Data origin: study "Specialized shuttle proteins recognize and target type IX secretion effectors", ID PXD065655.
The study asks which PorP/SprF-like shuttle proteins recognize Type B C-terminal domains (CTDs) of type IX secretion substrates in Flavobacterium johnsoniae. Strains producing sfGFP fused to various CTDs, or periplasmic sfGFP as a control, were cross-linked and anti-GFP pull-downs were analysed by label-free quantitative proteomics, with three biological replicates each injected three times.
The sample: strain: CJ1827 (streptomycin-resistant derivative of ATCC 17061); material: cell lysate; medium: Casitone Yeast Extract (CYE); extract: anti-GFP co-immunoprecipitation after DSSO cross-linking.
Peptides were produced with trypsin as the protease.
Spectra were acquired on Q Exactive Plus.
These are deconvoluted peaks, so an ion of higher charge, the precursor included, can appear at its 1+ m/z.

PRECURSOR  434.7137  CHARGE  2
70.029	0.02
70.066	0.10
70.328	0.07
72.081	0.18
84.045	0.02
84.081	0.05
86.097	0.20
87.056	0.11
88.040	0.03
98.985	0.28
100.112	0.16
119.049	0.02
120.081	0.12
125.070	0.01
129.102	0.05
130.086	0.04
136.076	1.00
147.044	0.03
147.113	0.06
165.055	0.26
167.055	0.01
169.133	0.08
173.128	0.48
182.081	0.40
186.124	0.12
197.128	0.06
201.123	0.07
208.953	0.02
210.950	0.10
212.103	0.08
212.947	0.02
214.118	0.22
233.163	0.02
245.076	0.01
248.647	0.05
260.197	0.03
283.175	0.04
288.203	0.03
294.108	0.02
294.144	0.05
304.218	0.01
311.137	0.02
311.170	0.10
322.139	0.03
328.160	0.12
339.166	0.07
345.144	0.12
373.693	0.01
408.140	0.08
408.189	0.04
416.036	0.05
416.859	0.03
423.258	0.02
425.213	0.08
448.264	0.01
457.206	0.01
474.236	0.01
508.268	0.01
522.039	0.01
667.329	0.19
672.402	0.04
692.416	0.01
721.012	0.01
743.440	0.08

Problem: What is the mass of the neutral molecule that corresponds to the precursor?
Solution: Mass (neutral) 867.413 Da, computed as (m/z − 1.00728) × 2.

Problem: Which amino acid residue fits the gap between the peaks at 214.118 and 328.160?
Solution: Observed difference: 114.042. Matching residue: asparagine (N). Residue mass: 114.043.

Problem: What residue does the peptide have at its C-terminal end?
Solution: Y = tyrosine.

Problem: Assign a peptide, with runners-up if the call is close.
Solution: NVNPVYY
Estimated confidence: 95%

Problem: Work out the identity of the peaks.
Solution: imm(P) at 70.066; imm(V) at 72.081; a1 at 87.056; imm(Y) at 136.076; PV-CO internal at 169.133; y1 at 182.081; a2 at 186.124; PV internal at 197.128; NP internal at 212.103; b2 at 214.118; b3-NH3 at 311.137; VNP internal at 311.170; b3 at 328.160; y2 at 345.144; b4-NH3 at 408.189; b4 at 425.213; NPVY internal at 474.236

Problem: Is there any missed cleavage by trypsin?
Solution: There are none.

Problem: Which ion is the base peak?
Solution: The peak at m/z 136.076 is assigned to imm(Y), which represents the immonium ion of tyrosine.